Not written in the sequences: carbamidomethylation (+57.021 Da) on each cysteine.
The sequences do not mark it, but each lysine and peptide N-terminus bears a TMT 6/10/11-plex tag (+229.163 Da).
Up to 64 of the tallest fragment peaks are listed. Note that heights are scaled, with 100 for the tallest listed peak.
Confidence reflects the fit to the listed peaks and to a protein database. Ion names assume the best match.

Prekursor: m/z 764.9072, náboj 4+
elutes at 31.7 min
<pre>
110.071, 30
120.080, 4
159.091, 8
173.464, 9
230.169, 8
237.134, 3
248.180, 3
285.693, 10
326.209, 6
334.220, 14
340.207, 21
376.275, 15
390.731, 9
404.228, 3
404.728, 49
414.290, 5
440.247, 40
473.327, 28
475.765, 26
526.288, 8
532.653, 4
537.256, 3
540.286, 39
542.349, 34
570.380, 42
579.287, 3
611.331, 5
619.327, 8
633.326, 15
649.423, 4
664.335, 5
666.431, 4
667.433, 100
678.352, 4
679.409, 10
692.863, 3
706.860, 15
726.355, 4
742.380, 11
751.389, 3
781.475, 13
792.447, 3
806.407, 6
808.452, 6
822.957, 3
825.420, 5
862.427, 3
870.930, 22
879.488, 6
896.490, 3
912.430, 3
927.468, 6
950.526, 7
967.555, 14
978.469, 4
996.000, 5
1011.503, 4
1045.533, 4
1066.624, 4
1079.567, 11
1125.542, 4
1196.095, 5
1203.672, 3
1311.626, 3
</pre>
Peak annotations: 376.275 y1+; 473.327 y2+; 570.380 y3+; 285.693 y3++; 667.433 y4+; 334.220 y4++; 781.475 y5+; 967.555 y6+; 1066.624 y7+; 1203.672 y8+; 822.957 y12++; 896.490 y13++; 414.290 b2+; 542.349 b3+; 679.409 b4+; 340.207 b4++; 808.452 b5+; 404.728 b5++; 879.488 b6+; 440.247 b6++; 950.526 b7+; 475.765 b7++; 1079.567 b8+; 540.286 b8++; 633.326 b9++; 706.860 b10++; 742.380 b11++; 806.407 b12++; 870.930 b13++; 927.468 b14++; 996.000 b15++; 664.335 b15+++; 1045.533 b16++; 649.423 y4-H2O+; 237.134 int HV; 537.256 int HVWN; 110.071 Imm-H; 120.080 Imm-F; 159.091 Imm-W; 230.169 intact tag
Possible identities:
- IAQHEAAEWFAQEIHVWNPPPK (0.99)
PTMs: only the fixed ones; Formula: C138[13C]8H212N34[15N]2O36; Explained intensity: 86%; Bond coverage: 20 of 21; Residues the ladder does not order: I1-A2

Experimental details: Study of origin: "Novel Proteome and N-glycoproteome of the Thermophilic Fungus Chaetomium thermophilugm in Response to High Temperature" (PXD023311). The sample is from Thermochaetoides thermophila. Experimental condition: strain: CGMCC 3.17990; material: mycelium; medium: CCM medium; time: 3 days growth; temperature: 30, 50 and 55 °C mixed in one TMT set; fraction: 8. Enzyme used for proteolysis: trypsin. Precursors were fragmented using HCD; instrument: Q Exactive Plus.